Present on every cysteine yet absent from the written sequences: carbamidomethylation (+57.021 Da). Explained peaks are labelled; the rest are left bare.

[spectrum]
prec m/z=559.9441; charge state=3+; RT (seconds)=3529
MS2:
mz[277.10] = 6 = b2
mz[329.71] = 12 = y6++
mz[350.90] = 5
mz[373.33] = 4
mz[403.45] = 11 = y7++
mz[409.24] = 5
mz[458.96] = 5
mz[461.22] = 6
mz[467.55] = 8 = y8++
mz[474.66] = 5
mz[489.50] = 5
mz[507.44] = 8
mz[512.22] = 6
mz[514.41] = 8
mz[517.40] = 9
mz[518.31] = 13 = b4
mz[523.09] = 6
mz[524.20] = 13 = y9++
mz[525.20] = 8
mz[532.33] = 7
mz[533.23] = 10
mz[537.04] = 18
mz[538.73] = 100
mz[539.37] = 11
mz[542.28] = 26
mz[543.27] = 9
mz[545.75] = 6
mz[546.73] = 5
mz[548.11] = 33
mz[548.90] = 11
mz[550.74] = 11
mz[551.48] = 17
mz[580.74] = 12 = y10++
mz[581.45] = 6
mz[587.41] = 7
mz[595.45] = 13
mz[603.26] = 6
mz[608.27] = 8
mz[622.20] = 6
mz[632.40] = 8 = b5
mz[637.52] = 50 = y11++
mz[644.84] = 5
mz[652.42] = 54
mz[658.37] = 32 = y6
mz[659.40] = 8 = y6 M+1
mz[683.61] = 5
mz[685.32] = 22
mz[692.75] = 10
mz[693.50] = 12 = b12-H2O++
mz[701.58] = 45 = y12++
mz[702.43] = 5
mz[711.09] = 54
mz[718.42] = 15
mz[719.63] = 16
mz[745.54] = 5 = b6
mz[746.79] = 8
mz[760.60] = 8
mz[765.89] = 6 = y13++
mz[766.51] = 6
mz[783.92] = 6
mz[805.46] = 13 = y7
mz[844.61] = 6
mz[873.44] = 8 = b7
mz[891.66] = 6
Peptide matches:
  M[+15.9949]EQINIQFPDGNKK, probable, 90%
Mods: oxidation on M1 | Formula: C72H116N20O24S | Calculated monoisotopic mass: 1676.8192 Da | Error: -5.2 ppm | Cleavages seen: 8 of 13 | Precursor neutral mass: 1676.810 Da | Order taken from the database: P9-K14

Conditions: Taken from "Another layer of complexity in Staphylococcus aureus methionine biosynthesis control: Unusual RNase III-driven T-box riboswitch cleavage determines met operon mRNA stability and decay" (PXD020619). Species sampled: Staphylococcus aureus subsp. aureus str. Newman. Protein cleavage by trypsin. Fragmentation method: CID. Expect fragment mass errors of up to 0.5 m/z.